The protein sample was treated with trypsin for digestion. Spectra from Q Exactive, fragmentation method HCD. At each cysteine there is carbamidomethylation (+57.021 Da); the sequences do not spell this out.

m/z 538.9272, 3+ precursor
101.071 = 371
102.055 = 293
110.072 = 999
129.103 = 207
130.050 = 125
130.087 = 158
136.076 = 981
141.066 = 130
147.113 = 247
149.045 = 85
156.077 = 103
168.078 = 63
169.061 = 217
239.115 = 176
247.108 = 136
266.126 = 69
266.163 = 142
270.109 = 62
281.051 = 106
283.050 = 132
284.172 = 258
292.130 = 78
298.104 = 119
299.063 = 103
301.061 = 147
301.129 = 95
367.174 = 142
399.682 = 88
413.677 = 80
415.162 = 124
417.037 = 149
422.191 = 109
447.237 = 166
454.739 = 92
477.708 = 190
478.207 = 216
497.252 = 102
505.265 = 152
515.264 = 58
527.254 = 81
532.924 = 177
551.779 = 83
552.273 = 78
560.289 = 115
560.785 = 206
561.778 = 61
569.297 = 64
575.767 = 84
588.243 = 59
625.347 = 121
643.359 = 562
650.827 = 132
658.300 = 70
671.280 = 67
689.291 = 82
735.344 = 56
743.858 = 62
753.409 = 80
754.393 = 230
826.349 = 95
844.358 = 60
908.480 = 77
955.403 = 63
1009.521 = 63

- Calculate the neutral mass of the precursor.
  (m/z − 1.00728) × 3 = 1613.760 Da.

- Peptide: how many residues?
  Length: 13 residues.

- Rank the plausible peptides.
  QGEYQTHQPVYHK
ID confidence: 99%

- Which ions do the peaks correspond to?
  a1 (101.07); imm(E) (102.06); imm(H) (110.07); y1-H2O (129.10); y1-NH3 (130.09); imm(Y) (136.08); y1 (147.11); b2-H2O (168.08); b2-NH3 (169.06); internal TH (239.12); internal HQ (266.13); y2-H2O (266.16); y2 (284.17); internal YQ (292.13); b3-NH3 (298.10); internal YH (301.13); internal QTH (367.17); b7-H2O++ (413.68); y3 (447.24); y7++ (454.74); b8-H2O++ (477.71); b8-NH3++ (478.21); internal PVYH (497.25); y8++ (505.27); prec-H2O+++ (532.92); y9-H2O++ (560.29); y9-NH3++ (560.79); y9++ (569.30); b10-H2O++ (575.77); b5-H2O (588.24); y5 (643.36); y10++ (650.83); b6-H2O (689.29); y12-NH3++ (735.34); y12++ (743.86); y6-NH3 (754.39); b7-H2O (826.35); b7 (844.36); y7 (908.48); b8-NH3 (955.40); y8 (1009.52)

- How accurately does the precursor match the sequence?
  The calculated m/z is 538.9268, so the error is +0.7 ppm.

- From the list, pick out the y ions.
  y1, y2, y3, y5, y7, y8, y9, y10 and y12.

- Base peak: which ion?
  The ion imm(H) accounts for m/z 110.072: the immonium ion of histidine.